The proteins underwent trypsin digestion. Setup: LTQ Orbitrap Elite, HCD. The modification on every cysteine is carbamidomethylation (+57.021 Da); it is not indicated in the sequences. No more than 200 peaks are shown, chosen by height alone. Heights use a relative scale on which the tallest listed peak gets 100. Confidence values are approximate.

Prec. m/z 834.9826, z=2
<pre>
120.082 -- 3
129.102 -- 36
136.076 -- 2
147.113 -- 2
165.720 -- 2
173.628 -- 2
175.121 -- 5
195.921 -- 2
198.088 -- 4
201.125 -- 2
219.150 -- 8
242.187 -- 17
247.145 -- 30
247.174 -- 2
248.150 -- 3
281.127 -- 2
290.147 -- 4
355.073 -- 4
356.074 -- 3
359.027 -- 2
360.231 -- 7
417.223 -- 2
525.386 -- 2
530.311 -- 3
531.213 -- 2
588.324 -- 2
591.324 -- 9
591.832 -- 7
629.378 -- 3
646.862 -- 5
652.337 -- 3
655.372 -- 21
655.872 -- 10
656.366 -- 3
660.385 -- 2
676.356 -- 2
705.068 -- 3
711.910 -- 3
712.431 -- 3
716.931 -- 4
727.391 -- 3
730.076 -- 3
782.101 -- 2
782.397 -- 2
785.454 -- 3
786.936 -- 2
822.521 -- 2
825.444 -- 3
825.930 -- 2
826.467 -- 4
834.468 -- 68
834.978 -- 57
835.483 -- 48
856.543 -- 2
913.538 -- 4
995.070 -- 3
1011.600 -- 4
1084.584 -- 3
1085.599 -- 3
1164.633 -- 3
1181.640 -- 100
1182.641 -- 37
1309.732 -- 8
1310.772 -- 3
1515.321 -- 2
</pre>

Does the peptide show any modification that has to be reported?
No, none.

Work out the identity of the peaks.
1181.640 → y11
1182.641 → y11+i
247.145 → b2
655.372 → y12(2+)
242.187 → internal IK
655.872 → y12(2+)+i
591.324 → y11(2+)
1309.732 → y12
219.150 → a2
360.231 → b3
175.121 → y1
646.862 → y12-17(2+)
826.467 → precursor-17(2+)
913.538 → y8
1164.633 → y11-17
629.378 → y5
1084.584 → y10
785.454 → y14(2+)
120.082 → imm(F)
711.910 → y13(2+)
248.150 → b2+i
530.311 → y4
417.223 → y3

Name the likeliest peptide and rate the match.
VFIKPGNGNIVINQR (confidence 0.99)

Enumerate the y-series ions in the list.
y1, y3, y4, y5, y8, y10, y11, y12, y13 and y14.

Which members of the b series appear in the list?
b2 and b3.